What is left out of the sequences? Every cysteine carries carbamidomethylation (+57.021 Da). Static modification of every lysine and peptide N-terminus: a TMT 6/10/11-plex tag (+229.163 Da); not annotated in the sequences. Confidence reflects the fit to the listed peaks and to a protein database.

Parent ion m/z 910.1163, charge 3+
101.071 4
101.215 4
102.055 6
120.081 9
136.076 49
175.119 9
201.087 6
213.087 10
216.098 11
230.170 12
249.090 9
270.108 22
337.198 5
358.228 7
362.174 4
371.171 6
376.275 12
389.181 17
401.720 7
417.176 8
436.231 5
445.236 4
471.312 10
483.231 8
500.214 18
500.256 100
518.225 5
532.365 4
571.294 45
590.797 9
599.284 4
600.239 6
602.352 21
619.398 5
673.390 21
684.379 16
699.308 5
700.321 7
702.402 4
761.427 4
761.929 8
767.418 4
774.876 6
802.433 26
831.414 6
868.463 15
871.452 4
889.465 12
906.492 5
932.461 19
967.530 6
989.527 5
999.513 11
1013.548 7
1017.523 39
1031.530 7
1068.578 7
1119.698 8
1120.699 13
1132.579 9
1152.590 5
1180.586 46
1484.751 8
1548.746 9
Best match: QLMAESQYPDGFTVTM[+15.9949]IAPNNR
Probability: 0.99
Next best: none found
Modified residues: oxidation on M16 | Formula: C115[13C]4H187N30[15N]O38S2 | Precursor mass error: +2.6 ppm | Matched intensity: 82% | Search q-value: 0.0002 | Protein match: ABC transporter substrate-binding protein (DQK91_19555, A0A6P1ZEQ2) | Protein positions: 341-362 | Residues the ladder does not order: P9-F12, P19-N21
Matched peaks: y4+ at 500.256, immonium Y at 136.076, b8+ at 1180.586, y5+ at 571.294, b7+ at 1017.523, b5+ at 802.433, internal-PDG at 270.108, b4+ at 673.390, b3+ at 602.352, y8+ at 932.461, internal-QYP at 389.181, y6+ at 684.379, y8-CH4SO+ at 868.463, whole tag at 230.170, b6+ at 889.465, b7-H2O+ at 999.513, internal-SQ at 216.098, b2+ at 471.312, internal-PD at 213.087, y14+ at 1548.746, internal-TM[+15.9949] at 249.090, y10+ at 1132.579, immonium F at 120.081, y1+ at 175.119, y4-NH3+ at 483.231, y14-CH4SO+ at 1484.751, internal-PDGF at 417.176, b1+ at 358.228, y9+ at 1031.530, y10-CH4SO+ at 1068.578, y7+ at 831.414, internal-AE at 201.087, immonium E at 102.055, y9-CH4SO+ at 967.530, y14++ at 774.876, a8+ at 1152.590, internal-PDGFT at 518.225, a7+ at 989.527, y7-CH4SO+ at 767.418, b6-H2O+ at 871.452, internal-TM[+15.9949]I at 362.174, immonium Q at 101.071

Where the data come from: The sample under study is from Oceanidesulfovibrio marinus. Sample details: run type: fraction series; strain: CS1; material: cells. The proteins underwent trypsin digestion. Instrument = Q Exactive Plus; fragmentation = HCD.